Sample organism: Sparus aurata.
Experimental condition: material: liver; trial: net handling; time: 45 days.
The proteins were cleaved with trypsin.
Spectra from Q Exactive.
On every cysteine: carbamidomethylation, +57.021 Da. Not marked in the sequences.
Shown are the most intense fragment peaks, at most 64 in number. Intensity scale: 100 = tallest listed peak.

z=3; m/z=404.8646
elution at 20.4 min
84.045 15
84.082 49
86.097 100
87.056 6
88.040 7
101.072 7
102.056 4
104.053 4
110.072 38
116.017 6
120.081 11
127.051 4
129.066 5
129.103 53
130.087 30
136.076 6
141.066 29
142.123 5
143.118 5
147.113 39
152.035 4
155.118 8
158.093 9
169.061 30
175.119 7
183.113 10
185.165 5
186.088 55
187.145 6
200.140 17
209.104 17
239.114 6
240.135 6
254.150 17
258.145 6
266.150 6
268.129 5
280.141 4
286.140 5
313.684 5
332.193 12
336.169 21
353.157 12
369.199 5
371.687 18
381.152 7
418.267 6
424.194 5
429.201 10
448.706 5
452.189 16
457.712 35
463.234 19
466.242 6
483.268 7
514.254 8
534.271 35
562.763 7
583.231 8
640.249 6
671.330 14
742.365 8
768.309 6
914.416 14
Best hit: ANIGDAHAMGQK
Certainty: high
Modified residues: none
Calculated monoisotopic mass: 1211.5717 Da
Intensity explained: 73%
Cleavages seen: 9 of 11
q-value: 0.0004
Measured neutral mass: 1211.572 Da
Stretches of unproven order: A1-N2, G10-Q11
Matched peaks:
ion	m/z
immonium L/I	86.097
b2	186.088
y1-H2O	129.103
immonium K-NH3	84.082
y1	147.113
immonium H	110.072
y9++	457.712
y5	534.271
b2-NH3	169.061
y1-NH3	130.087
y6++	336.169
y4	463.234
y7++	371.687
int(AH)	209.104
immonium Q-NH3	84.045
y6	671.330
y9	914.416
y3	332.193
y8++	429.201
a2	158.093
y10++	514.254
y7	742.365
immonium Q	101.072
int(GDAH)	381.152
y11-NH3++	562.763
immonium D	88.040
immonium N	87.056
y2-NH3	258.145
y9-H2O++	448.706
int(IGD)	286.140
immonium M	104.053
int(AHA)	280.141